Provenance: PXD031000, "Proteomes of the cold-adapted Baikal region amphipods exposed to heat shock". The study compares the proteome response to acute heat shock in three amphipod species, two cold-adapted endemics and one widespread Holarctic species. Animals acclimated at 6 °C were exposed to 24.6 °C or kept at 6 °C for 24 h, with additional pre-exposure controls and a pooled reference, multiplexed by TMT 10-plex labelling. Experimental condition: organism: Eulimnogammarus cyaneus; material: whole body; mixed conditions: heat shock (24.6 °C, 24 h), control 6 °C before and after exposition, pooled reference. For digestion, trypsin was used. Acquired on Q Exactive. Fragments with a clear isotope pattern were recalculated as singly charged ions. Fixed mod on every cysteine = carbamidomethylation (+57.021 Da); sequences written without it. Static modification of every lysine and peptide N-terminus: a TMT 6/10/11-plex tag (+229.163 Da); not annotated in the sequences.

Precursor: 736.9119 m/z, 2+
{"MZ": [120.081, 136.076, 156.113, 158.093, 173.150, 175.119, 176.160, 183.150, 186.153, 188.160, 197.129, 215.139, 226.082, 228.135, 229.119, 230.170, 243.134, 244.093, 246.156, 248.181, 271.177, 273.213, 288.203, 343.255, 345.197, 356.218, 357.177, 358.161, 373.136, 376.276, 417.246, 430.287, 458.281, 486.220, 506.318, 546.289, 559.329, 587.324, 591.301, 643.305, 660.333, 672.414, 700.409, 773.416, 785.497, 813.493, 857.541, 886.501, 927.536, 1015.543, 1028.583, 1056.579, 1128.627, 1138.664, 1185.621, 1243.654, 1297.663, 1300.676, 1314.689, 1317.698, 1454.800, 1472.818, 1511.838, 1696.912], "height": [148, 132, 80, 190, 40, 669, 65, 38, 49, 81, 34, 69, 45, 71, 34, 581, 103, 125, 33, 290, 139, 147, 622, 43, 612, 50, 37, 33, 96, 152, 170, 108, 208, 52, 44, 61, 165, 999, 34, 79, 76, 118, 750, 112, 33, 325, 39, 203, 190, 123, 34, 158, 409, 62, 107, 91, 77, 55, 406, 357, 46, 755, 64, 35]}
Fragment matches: 175.119 = y1, 288.203 = y2, 417.246 = y3, 546.289 = y4, 660.333 = y5, 773.416 = y6, 886.501 = y7, 1015.543 = y8, 1128.627 = y9, 345.197 = b1, 458.281 = b2, 587.324 = b3, 700.409 = b4, 813.493 = b5, 927.536 = b6, 1056.579 = b7, 1185.621 = b8, 158.093 = y1-NH3, 271.177 = y2-NH3, 643.305 = y5-NH3, 430.287 = a2, 559.329 = a3, 672.414 = a4, 785.497 = a5, 1028.583 = a7, 1472.818 = prec, 215.139 = LE-CO internal, 226.082 = NE-H2O internal, 228.135 = IN internal, 243.134 = LE internal, 244.093 = NE internal, 356.218 = LEL internal, 357.177 = INE internal, 373.136 = NEE internal, 486.220 = INEE internal, 230.170 = intact tag
Candidate: DLELINEELR (65%) or DELLINEELR (10%)
The order of two neighbouring residues is in doubt.
Precursor neutral mass: 1471.809 Da